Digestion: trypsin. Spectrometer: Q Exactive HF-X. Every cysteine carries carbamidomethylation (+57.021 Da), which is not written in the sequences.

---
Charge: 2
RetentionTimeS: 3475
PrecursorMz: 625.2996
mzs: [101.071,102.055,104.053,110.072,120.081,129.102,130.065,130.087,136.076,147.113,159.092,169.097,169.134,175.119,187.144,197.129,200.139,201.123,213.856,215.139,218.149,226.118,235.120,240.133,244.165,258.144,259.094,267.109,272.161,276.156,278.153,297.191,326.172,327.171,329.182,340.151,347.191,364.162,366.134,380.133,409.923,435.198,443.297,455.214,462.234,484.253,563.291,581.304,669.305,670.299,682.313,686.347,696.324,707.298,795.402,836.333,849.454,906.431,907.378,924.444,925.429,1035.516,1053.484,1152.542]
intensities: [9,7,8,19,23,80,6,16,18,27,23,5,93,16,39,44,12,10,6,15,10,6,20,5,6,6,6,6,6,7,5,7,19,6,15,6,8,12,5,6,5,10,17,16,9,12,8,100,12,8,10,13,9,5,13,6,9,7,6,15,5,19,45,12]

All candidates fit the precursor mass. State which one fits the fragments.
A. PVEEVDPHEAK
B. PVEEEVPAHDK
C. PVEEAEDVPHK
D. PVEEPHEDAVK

Choice A, PVEEVDPHEAK.

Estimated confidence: 0.90
Marked peaks: imm E = 102.06 | imm H = 110.07 | y1-H2O = 129.10 | y1-NH3 = 130.09 | y1 = 147.11 | a2 = 169.13 | b2 = 197.13 | y2-H2O = 200.14 | y2-NH3 = 201.12 | y2 = 218.15 | PH internal = 235.12 | EE internal = 259.09 | HE internal = 267.11 | b3 = 326.17 | y3-H2O = 329.18 | y6-NH3++ = 340.15 | y3 = 347.19 | PHE internal = 364.16 | PHEA internal = 435.20 | b4 = 455.21 | y4 = 484.25 | y5-H2O = 563.29 | y5 = 581.30 | b6 = 669.31 | y6 = 696.32 | y7 = 795.40 | y8-H2O = 906.43 | y8 = 924.44 | y9 = 1053.48 | y10 = 1152.54